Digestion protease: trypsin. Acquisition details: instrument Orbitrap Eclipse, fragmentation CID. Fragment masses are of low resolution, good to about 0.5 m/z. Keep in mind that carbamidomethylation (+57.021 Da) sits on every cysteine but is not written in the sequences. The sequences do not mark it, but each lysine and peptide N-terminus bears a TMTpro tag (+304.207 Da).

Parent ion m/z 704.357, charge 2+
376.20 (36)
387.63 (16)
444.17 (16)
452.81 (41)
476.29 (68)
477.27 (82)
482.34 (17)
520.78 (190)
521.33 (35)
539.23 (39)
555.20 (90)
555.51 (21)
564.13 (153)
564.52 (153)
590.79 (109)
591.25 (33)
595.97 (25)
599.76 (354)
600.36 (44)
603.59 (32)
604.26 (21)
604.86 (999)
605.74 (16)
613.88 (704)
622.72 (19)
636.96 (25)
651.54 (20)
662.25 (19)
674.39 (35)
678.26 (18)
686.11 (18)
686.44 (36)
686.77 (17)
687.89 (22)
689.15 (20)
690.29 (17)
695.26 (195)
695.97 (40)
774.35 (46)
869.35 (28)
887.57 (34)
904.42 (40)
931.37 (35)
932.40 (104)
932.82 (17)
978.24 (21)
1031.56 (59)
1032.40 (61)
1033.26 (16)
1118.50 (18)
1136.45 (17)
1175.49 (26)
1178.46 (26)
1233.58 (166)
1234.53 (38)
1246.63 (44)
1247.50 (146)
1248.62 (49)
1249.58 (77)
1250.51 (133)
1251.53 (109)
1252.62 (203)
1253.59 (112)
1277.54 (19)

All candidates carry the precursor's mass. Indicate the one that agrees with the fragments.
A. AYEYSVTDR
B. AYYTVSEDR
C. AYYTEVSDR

Answer: C

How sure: secure
Fragment assignments:
- b1, 376.20
- y4, 476.29
- b2-H2O, 521.33
- b2, 539.23
- a3, 674.39
- p-H2O^2, 695.26
- y7, 869.35
- a5, 904.42
- b5, 932.40
- b6, 1031.56
- y8, 1032.40
- y8 13C, 1033.26
- b7, 1118.50
- b8, 1233.58
- b8 13C, 1234.53